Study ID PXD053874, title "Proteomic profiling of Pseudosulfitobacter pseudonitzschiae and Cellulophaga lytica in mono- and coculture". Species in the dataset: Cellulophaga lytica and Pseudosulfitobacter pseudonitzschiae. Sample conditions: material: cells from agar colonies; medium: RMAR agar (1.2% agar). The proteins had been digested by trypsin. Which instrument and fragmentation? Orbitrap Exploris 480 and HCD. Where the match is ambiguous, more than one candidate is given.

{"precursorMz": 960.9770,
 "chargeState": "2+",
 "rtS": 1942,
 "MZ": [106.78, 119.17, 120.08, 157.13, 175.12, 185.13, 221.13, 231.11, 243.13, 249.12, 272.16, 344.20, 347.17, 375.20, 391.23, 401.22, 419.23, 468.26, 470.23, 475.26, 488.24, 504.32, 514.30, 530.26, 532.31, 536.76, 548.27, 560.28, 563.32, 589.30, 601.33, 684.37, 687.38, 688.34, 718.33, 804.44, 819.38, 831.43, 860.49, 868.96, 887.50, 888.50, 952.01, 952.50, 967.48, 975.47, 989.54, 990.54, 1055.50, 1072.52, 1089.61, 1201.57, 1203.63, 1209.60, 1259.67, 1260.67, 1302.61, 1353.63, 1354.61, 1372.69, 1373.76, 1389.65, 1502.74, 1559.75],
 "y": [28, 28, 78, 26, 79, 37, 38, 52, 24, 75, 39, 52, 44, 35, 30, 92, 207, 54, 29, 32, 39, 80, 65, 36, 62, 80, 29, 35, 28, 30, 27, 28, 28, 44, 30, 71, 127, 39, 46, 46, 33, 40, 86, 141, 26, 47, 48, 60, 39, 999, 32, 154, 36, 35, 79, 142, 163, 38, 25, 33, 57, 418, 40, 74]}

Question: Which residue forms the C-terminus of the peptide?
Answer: Arginine (R).

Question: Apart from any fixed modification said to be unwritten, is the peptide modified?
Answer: No.

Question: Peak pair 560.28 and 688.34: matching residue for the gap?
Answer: The match is glutamine (Q): gap 128.06, residue mass 128.06.

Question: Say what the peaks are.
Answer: y1 +R = 175.12 | y3 +AE = 375.20 | y5 +NA = 560.28 | y6 +Q = 688.34 | y7 +M = 819.38 | y9 +GV = 975.47 | y9^2 = 488.24 | y10 +P = 1072.52 | y10^2 = 536.76 | y11 +E = 1201.57 | y12 +T = 1302.61 | y13 +S = 1389.65 | y14 +I = 1502.74 | y15 +G = 1559.75 | b2 +FT = 249.12 | b4 +IG = 419.23 | b5 +I = 532.31 | y10-17 = 1055.50 | b2-18 = 231.11 | b3-18 = 344.20 | b4-18 = 401.22 | b5-18 = 514.30 | b6-18 = 601.33 | b8-18 = 831.43 | a2 = 221.13 | a4 = 391.23 | a5 = 504.32 | int. TIG = 272.16 | imm(F) = 120.08

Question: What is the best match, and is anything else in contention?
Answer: FTIGISTEPGVMQNAAER, secure, 99%